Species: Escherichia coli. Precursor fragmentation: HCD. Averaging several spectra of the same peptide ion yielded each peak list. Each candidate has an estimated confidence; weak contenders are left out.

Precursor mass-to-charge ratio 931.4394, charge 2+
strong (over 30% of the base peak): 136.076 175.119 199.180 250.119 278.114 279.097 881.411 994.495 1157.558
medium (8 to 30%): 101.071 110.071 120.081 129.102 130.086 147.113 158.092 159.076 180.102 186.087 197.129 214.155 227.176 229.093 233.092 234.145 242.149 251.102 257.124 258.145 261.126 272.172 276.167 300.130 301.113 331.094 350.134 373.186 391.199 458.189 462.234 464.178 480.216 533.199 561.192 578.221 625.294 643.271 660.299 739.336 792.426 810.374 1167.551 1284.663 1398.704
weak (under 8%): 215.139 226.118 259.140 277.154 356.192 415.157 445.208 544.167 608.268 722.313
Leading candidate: YDANNI(+14.02)YLAANYGETR
How sure: very strong, 99%
Mods: methylation on I6
Chemical formula: C82H120N22O28
Share of listed intensity explained: 64%
Bond coverage: 13 of 15
Protein match: Outer membrane porin F (ompF, P02931)
Position in protein: 242-257
Protein's organism: Escherichia coli
Residues the ladder does not order: Y1-D2, G13-E14
Matched peaks: y10 = 1157.558, immonium Y = 136.076, y1 = 175.119, y8 = 881.411, y9 = 994.495, int. NY-CO = 250.119, b2 = 279.097, int. NY = 278.114, y7 = 810.374, y2 = 276.167, int. NN = 229.093, int. AN = 186.087, y11 = 1284.663, a2 = 251.102, b5-NH3 = 561.192, b3 = 350.134, y4 = 462.234, y6 = 739.336, int. ANN = 300.130, b4 = 464.178, y5 = 625.294, int. NI(+14.02) = 242.149, b5 = 578.221, y12 = 1398.704, int. AAN = 257.124, y1-NH3 = 158.092, int. NI(+14.02)-CO = 214.155, int. DAN = 301.113, y2-NH3 = 259.140, y4-NH3 = 445.208, int. NNI(+14.02) = 356.192, int. YL = 277.154, y6-NH3 = 722.313, y5-NH3 = 608.268, int. DANN = 415.157